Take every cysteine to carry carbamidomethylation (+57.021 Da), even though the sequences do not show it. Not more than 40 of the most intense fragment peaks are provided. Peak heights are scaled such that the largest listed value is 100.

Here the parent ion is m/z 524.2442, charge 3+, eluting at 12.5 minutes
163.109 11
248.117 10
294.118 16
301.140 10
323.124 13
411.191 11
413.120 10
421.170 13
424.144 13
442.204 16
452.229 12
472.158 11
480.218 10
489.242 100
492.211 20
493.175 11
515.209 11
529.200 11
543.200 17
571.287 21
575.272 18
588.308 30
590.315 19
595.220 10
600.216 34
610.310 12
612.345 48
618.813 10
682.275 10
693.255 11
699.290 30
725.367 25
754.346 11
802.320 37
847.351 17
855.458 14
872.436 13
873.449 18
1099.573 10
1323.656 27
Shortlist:
1) SCSHAGVFHVGGEAR, probability 0.99
PTMs: only the fixed ones
Formula: C65H99N23O21S
Precursor mass error: +0.1 ppm
Explained intensity: 48%
Cleavages seen: 9 of 14
Protein match: CD44 antigen (cd44b, A0A1S3ML13)
Residues: 29-43
Observed mass: 1569.711 Da
Stretches of unproven order: S1-C2, G11-R15
Fragment annotation:
163.109 11 none
248.117 10 none
294.118 16 none
301.140 10 none
323.124 13 none
411.191 11 none
413.120 10 none
421.170 13 none
424.144 13 none
442.204 16 none
452.229 12 none
472.158 11 b4+
480.218 10 none
489.242 100 y5+
492.211 20 b9++
493.175 11 none
515.209 11 none
529.200 11 none
543.200 17 b5+
571.287 21 y6-NH3+
575.272 18 none
588.308 30 y6+
590.315 19 none
595.220 10 none
600.216 34 b6+
610.310 12 y12-NH3++
612.345 48 none
618.813 10 y12++
682.275 10 none
693.255 11 none
699.290 30 b7+
725.367 25 y7+
754.346 11 none
802.320 37 none
847.351 17 none
855.458 14 none
872.436 13 y8+
873.449 18 none
1099.573 10 y11+
1323.656 27 y13+

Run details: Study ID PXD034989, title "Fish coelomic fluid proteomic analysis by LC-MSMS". Cleaved with trypsin. Instrument of acquisition: timsTOF Pro.